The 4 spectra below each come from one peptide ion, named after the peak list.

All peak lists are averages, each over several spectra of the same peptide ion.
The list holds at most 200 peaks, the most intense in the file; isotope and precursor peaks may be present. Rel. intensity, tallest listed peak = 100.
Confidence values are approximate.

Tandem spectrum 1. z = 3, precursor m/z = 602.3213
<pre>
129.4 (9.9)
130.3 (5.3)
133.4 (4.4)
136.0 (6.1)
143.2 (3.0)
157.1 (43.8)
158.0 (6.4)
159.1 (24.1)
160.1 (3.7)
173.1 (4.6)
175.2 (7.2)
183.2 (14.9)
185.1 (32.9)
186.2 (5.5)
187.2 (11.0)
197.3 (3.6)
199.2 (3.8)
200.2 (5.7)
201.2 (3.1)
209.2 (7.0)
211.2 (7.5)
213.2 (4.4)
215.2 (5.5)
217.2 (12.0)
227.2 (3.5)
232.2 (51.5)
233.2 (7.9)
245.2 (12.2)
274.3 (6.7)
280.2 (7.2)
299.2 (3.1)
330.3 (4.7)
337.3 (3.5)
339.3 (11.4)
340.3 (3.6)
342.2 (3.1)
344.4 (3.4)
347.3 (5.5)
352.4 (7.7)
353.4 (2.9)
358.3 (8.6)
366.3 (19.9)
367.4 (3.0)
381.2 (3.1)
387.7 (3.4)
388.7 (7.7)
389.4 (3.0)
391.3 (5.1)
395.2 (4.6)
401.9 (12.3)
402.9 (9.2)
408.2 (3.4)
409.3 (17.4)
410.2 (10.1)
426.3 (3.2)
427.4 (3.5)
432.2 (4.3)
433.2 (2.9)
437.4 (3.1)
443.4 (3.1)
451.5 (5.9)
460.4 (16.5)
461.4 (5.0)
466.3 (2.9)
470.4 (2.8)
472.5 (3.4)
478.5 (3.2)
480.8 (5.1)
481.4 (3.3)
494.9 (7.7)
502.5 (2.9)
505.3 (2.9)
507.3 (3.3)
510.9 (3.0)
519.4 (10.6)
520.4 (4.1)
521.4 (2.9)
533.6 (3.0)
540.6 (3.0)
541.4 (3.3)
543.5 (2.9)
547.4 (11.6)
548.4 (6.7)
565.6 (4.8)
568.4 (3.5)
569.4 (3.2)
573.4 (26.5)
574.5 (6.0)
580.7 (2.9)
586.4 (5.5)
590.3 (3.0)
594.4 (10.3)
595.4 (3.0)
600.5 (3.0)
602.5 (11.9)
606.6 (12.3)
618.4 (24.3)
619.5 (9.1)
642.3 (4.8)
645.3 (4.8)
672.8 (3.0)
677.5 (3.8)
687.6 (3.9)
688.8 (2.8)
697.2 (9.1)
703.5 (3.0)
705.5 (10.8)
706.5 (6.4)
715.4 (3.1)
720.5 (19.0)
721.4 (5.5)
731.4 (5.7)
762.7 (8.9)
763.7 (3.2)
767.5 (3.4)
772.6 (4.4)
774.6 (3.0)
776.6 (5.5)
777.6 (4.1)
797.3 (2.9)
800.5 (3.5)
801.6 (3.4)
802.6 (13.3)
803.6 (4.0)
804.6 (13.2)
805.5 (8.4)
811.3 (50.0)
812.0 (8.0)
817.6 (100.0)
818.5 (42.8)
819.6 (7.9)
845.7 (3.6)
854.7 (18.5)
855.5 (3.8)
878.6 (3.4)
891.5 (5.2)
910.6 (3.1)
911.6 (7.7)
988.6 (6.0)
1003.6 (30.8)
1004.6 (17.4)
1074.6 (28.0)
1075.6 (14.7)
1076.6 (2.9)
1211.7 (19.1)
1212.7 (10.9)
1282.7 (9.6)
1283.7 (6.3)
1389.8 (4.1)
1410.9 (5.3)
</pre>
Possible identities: {"PSPIQAHAWPFLLDGR": "99%"}
Chemical formula: C85H125N23O21; Calculated mass: 1803.9420 Da; Explained intensity: 54%
Annotated peaks: y7 at 817.6; y2 at 232.2; y14²⁺ at 811.3; a2 or y1-H2O at 157.1; y7 isotope at 818.5; b2 at 185.1; y8 at 1003.6; y9 at 1074.6; y5 at 573.4; immonium W at 159.1; b7²⁺ at 366.3; y10 at 1211.7; y6 at 720.5; y15²⁺ at 854.7; y8 isotope at 1004.6; y7²⁺ at 409.3; y4 at 460.4; y9 isotope at 1075.6; b8²⁺ at 401.9; y10²⁺ at 606.6; y10 isotope at 1212.7; b6 at 594.4; y11 at 1282.7; y12-H2O²⁺ at 697.2; y13²⁺ at 762.7; y1 at 175.2; y11 isotope at 1283.7; b9 at 988.6; y5 isotope at 574.5; b7 at 731.4; y6 isotope at 721.4; y3 at 347.3; y2-NH3 at 215.2; y12 at 1410.9; y4 isotope at 461.4; b4 at 395.2; b6 isotope at 595.4

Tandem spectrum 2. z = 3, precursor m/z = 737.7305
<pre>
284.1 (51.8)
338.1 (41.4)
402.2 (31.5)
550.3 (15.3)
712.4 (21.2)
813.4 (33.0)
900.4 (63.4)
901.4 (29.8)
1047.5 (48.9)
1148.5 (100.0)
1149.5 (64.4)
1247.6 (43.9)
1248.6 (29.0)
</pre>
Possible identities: {"QLLAAAPDALVTFSTTEVAHR": "90%"}
Chemical formula: C98H159N27O31; Calculated mass: 2210.1695 Da; Explained intensity: 85%
Annotated peaks: y10 at 1148.5; y10 isotope at 1149.5; y8 at 900.4; y9 at 1047.5; y11 at 1247.6; b3-NH3 at 338.1; y7 at 813.4; y8 isotope at 901.4; y11 isotope at 1248.6; y6 at 712.4; b6-H2O at 550.3

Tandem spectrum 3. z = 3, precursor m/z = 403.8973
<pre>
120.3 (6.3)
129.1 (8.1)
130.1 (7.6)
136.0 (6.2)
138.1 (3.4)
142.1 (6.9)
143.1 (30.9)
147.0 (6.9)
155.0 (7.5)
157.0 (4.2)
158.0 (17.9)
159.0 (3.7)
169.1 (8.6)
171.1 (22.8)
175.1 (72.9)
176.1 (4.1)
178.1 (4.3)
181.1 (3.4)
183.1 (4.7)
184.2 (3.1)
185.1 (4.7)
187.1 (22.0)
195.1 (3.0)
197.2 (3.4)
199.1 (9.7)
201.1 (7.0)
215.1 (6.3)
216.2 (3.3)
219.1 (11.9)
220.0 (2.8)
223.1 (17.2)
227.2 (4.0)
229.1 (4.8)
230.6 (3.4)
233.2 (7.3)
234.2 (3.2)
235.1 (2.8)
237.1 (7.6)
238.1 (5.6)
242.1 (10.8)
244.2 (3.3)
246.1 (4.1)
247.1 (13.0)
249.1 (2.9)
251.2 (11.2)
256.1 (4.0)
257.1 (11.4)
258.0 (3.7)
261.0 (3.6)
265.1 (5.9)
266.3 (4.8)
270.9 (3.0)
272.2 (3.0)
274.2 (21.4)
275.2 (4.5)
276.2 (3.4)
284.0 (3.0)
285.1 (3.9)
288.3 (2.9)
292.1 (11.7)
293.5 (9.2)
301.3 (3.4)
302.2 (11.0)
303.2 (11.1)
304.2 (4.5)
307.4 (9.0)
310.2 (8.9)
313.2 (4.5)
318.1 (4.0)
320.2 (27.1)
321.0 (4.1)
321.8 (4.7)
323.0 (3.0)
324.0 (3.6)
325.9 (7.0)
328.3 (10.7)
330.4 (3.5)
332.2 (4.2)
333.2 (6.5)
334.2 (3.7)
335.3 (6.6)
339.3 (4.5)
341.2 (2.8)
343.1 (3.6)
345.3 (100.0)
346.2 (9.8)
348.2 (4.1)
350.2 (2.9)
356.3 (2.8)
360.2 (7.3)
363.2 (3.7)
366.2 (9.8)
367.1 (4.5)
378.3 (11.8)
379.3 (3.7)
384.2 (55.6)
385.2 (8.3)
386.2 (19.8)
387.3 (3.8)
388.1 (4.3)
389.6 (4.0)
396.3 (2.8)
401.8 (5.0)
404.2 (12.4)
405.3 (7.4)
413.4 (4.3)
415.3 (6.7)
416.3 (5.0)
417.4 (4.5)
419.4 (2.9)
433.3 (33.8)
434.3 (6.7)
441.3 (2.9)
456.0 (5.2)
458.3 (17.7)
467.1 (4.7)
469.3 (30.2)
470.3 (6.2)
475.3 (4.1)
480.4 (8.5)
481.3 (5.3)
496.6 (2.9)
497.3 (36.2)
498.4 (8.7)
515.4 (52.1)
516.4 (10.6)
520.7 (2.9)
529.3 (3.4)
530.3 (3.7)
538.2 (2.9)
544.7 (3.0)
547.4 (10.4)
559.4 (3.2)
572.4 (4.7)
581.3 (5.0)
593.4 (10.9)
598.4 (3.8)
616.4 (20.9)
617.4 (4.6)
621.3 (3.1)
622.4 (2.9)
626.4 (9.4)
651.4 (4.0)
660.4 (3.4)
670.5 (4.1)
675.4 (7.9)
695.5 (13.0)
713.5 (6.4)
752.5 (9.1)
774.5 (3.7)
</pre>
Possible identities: {"M(ox)VHIPTGIAVR": "99%"}
Chemical formula: C53H92N16O14S; Calculated mass: 1208.6700 Da; Explained intensity: 37%
Annotated peaks: y3 at 345.3; y1 at 175.1; b3 at 384.2; y5 at 515.4; b4 at 497.3; b8²⁺ at 433.3; y2 at 274.2; y6 at 616.4; y4 at 458.3; b2 at 247.1; a2 at 219.1; y5 isotope at 516.4; b3-H2O at 366.2; b7 at 752.5; b4 isotope at 498.4; b3 isotope at 385.2; y7 at 713.5; y6 isotope at 617.4

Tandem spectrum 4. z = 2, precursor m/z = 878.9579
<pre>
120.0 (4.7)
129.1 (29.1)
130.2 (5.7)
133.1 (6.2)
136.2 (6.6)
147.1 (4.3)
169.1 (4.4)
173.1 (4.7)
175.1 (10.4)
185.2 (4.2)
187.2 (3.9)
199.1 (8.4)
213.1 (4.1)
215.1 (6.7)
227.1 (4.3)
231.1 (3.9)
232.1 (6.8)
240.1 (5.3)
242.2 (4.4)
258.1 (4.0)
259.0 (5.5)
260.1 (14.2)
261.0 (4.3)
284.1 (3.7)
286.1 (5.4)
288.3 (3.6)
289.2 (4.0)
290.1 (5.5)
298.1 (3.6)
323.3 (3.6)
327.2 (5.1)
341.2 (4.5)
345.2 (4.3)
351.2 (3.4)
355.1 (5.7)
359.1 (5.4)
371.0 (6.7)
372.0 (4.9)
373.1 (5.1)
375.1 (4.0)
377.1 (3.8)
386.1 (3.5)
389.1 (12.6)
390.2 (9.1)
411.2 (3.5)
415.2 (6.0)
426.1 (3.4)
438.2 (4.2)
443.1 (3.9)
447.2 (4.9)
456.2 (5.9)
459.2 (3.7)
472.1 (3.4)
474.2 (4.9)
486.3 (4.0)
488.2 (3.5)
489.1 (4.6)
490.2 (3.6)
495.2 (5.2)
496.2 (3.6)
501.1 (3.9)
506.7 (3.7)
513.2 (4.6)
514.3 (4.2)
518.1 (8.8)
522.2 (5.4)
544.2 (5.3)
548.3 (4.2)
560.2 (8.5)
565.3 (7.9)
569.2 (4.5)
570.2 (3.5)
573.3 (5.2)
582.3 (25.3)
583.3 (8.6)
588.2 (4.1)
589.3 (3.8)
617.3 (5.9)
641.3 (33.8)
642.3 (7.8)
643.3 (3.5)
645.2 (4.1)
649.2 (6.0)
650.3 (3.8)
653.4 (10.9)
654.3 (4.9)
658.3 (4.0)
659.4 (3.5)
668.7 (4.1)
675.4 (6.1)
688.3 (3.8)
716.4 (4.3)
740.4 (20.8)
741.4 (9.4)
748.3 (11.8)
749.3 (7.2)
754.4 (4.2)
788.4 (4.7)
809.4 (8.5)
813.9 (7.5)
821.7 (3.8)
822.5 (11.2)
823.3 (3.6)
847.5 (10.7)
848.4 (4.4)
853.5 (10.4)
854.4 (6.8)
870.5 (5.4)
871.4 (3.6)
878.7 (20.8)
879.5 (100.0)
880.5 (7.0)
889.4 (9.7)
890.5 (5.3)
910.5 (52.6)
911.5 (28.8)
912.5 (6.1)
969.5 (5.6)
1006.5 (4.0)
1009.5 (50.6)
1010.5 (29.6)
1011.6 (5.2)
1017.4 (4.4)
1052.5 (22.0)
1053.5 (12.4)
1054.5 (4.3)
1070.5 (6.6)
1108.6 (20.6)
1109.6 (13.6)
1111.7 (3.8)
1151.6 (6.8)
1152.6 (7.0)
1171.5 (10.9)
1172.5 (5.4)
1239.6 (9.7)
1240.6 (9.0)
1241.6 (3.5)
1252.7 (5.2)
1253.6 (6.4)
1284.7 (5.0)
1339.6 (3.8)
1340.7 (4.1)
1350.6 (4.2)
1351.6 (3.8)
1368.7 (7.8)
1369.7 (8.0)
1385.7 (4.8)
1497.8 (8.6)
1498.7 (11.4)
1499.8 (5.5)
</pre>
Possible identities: {"MKEEMVVGLSAPGPVGR": "99%"}
Chemical formula: C75H129N21O23S2; Calculated mass: 1755.9012 Da; Explained intensity: 37%
Annotated peaks: y10 at 910.5; y11 at 1009.5; y11 isotope at 1010.5; y10 isotope at 911.5; y6 at 582.3; y8 at 740.4; y12 at 1108.6; b2 at 260.1; y12 isotope at 1109.6; b3 at 389.1; b6 at 748.3; y7 at 653.4; b7 at 847.5; y9 at 853.5; y1 at 175.1; y13 at 1239.6; y8 isotope at 741.4; y13 isotope at 1240.6; b4 at 518.1; y6 isotope at 583.3; y15 at 1497.8; y14 isotope at 1369.7; y6-NH3 at 565.3; y14 at 1368.7; y9 isotope at 854.4; y2-NH3 at 215.1; b5 at 649.2; y7 isotope at 654.3; b9 at 1017.4; b2-H2O at 242.2; b7 isotope at 848.4; y14-H2O at 1350.6; b4-NH3 at 501.1; y4-NH3 at 411.2

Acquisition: The sample is from Zea mays. Dissociation method: HCD. MS2 resolution: low (0.5 m/z tolerance).